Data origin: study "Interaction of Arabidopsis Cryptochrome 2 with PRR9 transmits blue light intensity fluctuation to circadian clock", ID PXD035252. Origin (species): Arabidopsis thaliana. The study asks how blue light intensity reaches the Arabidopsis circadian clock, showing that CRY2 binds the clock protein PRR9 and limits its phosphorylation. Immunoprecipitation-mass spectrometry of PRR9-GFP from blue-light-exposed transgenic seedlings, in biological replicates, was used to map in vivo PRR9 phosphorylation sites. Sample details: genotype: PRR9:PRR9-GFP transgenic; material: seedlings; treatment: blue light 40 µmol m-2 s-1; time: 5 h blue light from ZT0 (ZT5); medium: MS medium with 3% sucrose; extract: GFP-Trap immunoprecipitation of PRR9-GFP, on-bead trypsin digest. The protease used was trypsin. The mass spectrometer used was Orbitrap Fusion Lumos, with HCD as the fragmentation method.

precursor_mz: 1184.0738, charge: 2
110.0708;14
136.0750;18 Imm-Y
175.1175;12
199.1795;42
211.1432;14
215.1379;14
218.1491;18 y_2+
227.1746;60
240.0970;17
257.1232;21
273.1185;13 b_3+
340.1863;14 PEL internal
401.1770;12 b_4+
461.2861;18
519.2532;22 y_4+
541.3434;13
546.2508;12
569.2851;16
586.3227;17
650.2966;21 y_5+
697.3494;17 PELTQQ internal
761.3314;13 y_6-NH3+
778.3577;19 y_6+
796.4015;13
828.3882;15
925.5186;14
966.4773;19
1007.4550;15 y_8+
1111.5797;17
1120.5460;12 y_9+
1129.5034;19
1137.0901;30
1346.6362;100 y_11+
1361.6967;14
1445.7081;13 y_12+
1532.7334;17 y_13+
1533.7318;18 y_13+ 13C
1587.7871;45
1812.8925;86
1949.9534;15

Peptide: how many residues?
Length: 21 residues.

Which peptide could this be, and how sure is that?
GSQQYSALSVPELTQQMWDAK - 90%

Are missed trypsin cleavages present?
Count: 0.